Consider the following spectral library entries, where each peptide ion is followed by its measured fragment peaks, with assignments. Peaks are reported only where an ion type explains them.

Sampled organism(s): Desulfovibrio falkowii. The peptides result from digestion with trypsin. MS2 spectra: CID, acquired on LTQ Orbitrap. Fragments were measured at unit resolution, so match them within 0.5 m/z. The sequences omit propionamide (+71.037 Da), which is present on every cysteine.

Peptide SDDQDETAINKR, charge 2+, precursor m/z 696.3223
#1 (428.25 3) = b4-H2O
#2 (537.82 12) = y9++
#3 (595.41 32) = y10++
#4 (601.44 5) = y5
#5 (652.85 10) = y11++
#6 (672.27 8) = b6-H2O
#7 (687.48 100) = precursor-H2O++
#8 (975.26 5) = b9
Match confidence: 0.99

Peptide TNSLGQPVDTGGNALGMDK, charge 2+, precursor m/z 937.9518
#1 (473.07 11) = b5
#2 (780.38 8) = b8-NH3
#3 (786.68 21) = y16++
#4 (797.24 7) = b8
#5 (830.62 10) = y17++
#6 (862.35 6) = y9
#7 (884.40 9) = a9
#8 (963.60 12) = y10
#9 (1078.22 19) = y11
#10 (1159.56 6) = y12-H2O
#11 (1177.36 8) = y12
#12 (1256.54 4) = y13-H2O
#13 (1274.48 100) = y13
#14 (1425.65 5) = b15
Match confidence: 0.99

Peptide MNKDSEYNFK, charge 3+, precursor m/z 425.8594
#1 (246.26 9) = b2
#2 (391.16 7) = y3-NH3
#3 (408.11 60) = y3
#4 (516.11 13) = y8++
#5 (571.37 9) = y4
#6 (573.03 100) = y9++
#7 (902.50 7) = y7
Match confidence: 0.95